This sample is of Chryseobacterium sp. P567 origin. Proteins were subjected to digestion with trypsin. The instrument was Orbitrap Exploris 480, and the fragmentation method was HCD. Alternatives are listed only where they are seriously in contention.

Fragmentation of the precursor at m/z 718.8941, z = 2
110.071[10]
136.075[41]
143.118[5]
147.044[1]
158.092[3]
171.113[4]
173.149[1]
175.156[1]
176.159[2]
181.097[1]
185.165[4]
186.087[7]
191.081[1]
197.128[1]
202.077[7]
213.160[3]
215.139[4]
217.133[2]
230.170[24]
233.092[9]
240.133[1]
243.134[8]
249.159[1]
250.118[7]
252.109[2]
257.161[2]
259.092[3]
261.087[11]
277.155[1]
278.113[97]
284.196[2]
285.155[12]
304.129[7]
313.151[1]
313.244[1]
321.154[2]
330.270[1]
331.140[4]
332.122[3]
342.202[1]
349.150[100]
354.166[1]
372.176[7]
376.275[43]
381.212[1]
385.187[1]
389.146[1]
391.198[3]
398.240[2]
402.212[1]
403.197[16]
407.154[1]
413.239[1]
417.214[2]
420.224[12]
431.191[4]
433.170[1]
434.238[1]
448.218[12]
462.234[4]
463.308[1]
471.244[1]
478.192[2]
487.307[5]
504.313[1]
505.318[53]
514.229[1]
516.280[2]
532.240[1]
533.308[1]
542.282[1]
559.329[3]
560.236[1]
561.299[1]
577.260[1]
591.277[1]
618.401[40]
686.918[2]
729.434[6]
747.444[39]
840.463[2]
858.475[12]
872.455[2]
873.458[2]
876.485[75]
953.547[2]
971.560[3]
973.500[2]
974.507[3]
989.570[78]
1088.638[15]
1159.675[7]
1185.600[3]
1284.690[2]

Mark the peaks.
Imm-Y at 136.075, internal AV-28 at 143.118, internal NA-28 at 158.092, internal AV at 171.113, internal VI-28 at 185.165, internal NA at 186.087, internal VI at 213.160, internal IE-28 at 215.139, cleaved tag at 230.170, internal IE at 243.134, a2 at 250.118, internal EE at 259.092, b2-17 at 261.087, b2 at 278.113, internal AVI at 284.196, internal NAV at 285.155, a3 at 321.154, b3-18 at 331.140, b3-17 at 332.122, internal VIE at 342.202, b3 at 349.150, internal IEE-18 at 354.166, internal IEE at 372.176, y1 at 376.275, internal NAVI at 398.240, internal AVIE at 413.239, a4 at 420.224, b4-17 at 431.191, b4 at 448.218, internal VIEE at 471.244, y2-18 at 487.307, y2 at 505.318, a5 at 533.308, b5 at 561.299, y3 at 618.401, y4-18 at 729.434, y4 at 747.444, y5-18 at 858.475, y5 at 876.485, y6-18 at 971.560, y6 at 989.570, y7 at 1088.638, y8 at 1159.675

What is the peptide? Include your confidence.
{"YNAVIEEIEK[TMT6plex]": "99%"}

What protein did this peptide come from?
Protein translocase subunit SecA (secA, A0A1N7ME03, Chryseobacterium gambrini), residues 617 to 626; the same sequence is also encoded elsewhere (other genes: 1).

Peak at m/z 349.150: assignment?
The peak at m/z 349.150 is assigned to b3, which represents the first 3 residues (YNA), charge 1+.

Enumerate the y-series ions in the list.
y1, y2, y3, y4, y5, y6, y7 and y8.